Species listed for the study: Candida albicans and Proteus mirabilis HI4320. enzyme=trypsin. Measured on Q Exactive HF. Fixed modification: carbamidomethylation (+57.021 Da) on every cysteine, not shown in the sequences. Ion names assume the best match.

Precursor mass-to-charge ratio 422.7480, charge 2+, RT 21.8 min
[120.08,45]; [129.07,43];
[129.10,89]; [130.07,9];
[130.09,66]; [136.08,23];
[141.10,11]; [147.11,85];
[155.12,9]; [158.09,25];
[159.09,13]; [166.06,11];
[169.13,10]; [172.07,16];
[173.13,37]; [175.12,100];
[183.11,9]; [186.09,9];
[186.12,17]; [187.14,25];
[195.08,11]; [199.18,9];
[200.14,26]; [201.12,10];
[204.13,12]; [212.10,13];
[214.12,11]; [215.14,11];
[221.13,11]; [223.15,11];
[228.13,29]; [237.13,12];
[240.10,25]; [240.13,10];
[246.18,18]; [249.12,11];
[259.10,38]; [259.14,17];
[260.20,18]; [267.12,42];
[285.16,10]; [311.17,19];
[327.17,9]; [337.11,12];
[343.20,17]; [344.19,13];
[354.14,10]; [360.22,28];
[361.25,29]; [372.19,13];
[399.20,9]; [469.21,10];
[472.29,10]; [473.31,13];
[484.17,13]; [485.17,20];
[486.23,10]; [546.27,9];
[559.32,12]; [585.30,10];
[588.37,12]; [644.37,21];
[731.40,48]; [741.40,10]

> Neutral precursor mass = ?
Using (m/z − 1.00728) × 2, the mass is 843.481 Da.

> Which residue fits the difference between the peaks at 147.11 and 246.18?
The observed gap, 99.07, agrees with the residue mass of valine (V), 99.07.

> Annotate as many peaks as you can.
{"147.11": "y1 +K", "246.18": "y2 +V", "360.22": "y3 +N", "473.31": "y4 +I", "644.37": "y6 +GN", "731.40": "y7 +S", "201.12": "b2 +IS", "372.19": "b4 +GN", "129.10": "y1-H2O", "130.09": "y1-NH3", "343.20": "y3-NH3", "183.11": "b2-H2O", "240.13": "b3-H2O", "173.13": "a2", "344.19": "a4", "259.10": "int SGN", "285.16": "int GNI", "399.20": "int GNIN"}

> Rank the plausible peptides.
ISGNINVK
Match probability: 0.99

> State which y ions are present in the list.
y1, y2, y3, y4, y6 and y7.

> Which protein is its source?
Membrane protein (Ccm1 protein) (ccm, B4F0H9, Proteus mirabilis), residues 115 to 122.